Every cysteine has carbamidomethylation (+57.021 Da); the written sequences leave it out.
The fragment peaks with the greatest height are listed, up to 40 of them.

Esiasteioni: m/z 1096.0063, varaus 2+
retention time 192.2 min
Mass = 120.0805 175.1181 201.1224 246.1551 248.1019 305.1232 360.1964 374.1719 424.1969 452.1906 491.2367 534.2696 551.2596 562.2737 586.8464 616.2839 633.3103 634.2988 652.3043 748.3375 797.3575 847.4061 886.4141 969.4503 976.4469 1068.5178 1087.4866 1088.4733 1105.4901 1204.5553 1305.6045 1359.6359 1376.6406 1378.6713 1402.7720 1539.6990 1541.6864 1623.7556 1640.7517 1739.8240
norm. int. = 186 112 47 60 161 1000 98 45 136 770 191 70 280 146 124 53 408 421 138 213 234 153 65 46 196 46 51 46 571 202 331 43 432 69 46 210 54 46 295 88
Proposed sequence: [Carbamyl]-GFGFVTYATVEEVDAAMNAR - almost certain
Mods: carbamylation on the N-terminus
Chemical formula: C96H143N25O32S
Calculated monoisotopic mass: 2190.0052 Da
Error: -3.2 ppm
Matched intensity: 92%
Identified fragments: 120.0805 [immonium F] | 175.1181 [y1] | 201.1224 [internal VT] | 246.1551 [y2] | 248.1019 [b2] | 305.1232 [b3] | 360.1964 [y3] | 424.1969 [a4] | 452.1906 [b4] | 491.2367 [y4] | 551.2596 [b5] | 562.2737 [y5] | 616.2839 [y6-NH3] | 633.3103 [y6] | 634.2988 [b6-H2O] | 652.3043 [b6] | 748.3375 [y7] | 797.3575 [b7-H2O] | 847.4061 [y8] | 969.4503 [b9-H2O] | 976.4469 [y9] | 1068.5178 [b10-H2O] | 1087.4866 [prec-NH3++] | 1105.4901 [y10] | 1204.5553 [y11] | 1305.6045 [y12] | 1376.6406 [y13] | 1539.6990 [y14] | 1640.7517 [y15] | 1739.8240 [y16]

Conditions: Sample species: Homo sapiens. Sample details: run type: fraction series; strain: HEK293; material: cells; dose: 1 mg peptide; fraction: 01. Proteolytic enzyme: trypsin. Fragmentation = HCD.